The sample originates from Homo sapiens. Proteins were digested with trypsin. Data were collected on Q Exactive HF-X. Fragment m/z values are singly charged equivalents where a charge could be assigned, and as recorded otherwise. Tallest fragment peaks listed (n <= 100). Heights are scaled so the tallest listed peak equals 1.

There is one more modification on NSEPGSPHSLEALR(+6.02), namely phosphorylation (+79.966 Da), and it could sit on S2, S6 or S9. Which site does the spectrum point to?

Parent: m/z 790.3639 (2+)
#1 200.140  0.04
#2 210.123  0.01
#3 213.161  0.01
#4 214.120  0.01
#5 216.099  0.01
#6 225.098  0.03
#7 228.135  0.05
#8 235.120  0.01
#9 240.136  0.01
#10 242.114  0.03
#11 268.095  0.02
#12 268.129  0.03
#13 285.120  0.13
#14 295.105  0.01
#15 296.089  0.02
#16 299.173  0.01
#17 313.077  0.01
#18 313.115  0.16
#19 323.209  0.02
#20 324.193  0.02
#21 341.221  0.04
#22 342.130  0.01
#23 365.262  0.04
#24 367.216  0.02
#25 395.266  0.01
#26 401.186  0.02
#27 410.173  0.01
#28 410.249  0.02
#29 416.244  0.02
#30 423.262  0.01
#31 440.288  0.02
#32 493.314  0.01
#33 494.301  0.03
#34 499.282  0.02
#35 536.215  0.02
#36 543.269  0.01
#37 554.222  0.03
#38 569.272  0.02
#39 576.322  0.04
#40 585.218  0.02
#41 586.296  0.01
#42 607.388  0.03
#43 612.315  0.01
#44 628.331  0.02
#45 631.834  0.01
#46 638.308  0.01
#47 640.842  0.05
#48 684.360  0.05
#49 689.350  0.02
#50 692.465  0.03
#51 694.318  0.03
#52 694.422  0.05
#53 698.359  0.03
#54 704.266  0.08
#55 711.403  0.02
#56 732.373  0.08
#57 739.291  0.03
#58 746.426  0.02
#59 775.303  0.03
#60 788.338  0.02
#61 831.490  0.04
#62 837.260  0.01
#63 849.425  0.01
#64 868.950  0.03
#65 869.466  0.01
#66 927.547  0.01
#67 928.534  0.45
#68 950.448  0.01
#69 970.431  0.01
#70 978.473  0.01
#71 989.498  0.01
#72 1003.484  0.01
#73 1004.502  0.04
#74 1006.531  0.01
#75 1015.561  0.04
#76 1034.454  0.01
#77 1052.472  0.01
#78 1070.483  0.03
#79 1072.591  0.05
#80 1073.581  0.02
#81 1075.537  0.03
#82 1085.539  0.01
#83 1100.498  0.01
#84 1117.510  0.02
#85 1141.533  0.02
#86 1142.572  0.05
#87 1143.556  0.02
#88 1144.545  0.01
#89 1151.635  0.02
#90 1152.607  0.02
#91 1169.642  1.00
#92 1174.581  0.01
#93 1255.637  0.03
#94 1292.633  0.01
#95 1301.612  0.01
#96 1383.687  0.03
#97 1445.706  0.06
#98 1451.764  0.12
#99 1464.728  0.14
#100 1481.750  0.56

Answer: S2 (NS(+79.97)EPGSPHSLEALR(+6.02)). Putting the modification on S2 matches y(9) at 1015.561, y(10) at 1072.591 and y(11) at 1169.642; putting it on S6 does not. Placement on S2 fits y(6) at 694.422, y(8) at 928.534 and y(11) at 1169.642; placement on S9 does not.

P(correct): 99%
Peak labels: {"225.098": "int HS", "235.120": "int PH", "242.114": "int PGS", "313.115": "b(3)-H3PO4", "365.262": "y(3)", "410.173": "b(4)-H3PO4", "416.244": "y(7) 2+", "494.301": "y(4)", "499.282": "y(9)-H2O 2+", "554.222": "b(6)-H3PO4", "576.322": "y(11)-H2O 2+", "607.388": "y(5)", "640.842": "y(12)-H2O 2+", "684.360": "y(13)-H3PO4 2+", "694.422": "y(6)", "788.338": "b(8)-H3PO4", "831.490": "y(7)", "928.534": "y(8)", "1015.561": "y(9)", "1072.591": "y(10)", "1151.635": "y(11)-H2O", "1152.607": "y(11)-NH3", "1169.642": "y(11)", "1301.612": "b(13)-H3PO4"}